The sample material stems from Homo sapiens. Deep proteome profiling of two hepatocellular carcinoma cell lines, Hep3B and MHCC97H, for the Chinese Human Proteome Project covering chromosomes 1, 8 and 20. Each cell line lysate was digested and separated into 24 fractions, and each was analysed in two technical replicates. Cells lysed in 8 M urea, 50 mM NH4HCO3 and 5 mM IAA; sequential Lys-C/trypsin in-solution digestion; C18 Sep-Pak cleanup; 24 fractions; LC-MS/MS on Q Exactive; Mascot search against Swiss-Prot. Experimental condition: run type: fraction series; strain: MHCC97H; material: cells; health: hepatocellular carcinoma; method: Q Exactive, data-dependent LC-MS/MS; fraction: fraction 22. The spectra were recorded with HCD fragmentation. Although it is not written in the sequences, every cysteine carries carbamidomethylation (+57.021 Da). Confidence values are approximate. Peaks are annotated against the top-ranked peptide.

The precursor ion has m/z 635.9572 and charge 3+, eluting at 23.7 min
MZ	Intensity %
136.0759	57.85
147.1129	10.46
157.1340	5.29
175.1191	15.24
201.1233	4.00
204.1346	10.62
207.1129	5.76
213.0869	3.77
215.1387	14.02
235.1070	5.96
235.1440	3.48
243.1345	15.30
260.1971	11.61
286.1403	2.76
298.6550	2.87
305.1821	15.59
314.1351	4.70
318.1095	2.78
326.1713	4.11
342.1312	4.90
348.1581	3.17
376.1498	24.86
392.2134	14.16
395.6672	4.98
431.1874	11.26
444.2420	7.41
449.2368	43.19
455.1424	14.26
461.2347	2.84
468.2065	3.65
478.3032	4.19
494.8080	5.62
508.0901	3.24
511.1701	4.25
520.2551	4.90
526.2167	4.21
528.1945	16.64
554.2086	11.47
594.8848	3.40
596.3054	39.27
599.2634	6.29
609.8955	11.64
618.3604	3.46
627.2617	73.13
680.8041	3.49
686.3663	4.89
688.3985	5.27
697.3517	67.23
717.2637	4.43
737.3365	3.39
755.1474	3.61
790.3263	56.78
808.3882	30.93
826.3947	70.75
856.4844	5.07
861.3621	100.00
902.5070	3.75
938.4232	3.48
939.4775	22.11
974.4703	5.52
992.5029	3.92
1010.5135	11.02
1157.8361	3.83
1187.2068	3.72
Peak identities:
- y1 +K, 147.1129
- y2 +G, 204.1346
- y3 +T, 305.1821
- y4 +S, 392.2134
- y5 +G, 449.2368
- y6 +F, 596.3054
- y6 2+, 298.6550
- y7 +T, 697.3517
- y8 +E, 826.3947
- y9 +I, 939.4775
- y10 +A, 1010.5135
- y8-H2O, 808.3882
- y9-H2O 2+, 461.2347
- y10-H2O, 992.5029
- int(YA-CO), 207.1129
- int(IE-CO), 215.1387
- int(YA), 235.1070
- int(IE), 243.1345
- int(GEV), 286.1403
- Y immonium, 136.0759
Best candidate: (+42.01)-M(+15.99)EEGEVYAIETFGSTGK (strong)
Chemical formula: C82H124N18O32S
Precursor error: +7.8 ppm
Intensity explained: 48%
Backbone bonds with an ion: 10 of 16
Source protein: Methionine aminopeptidase 2 (METAP2, P50579)
Protein positions: 355-371
Observed mass: 1904.850 Da
Residues the ladder does not order: M1-Y7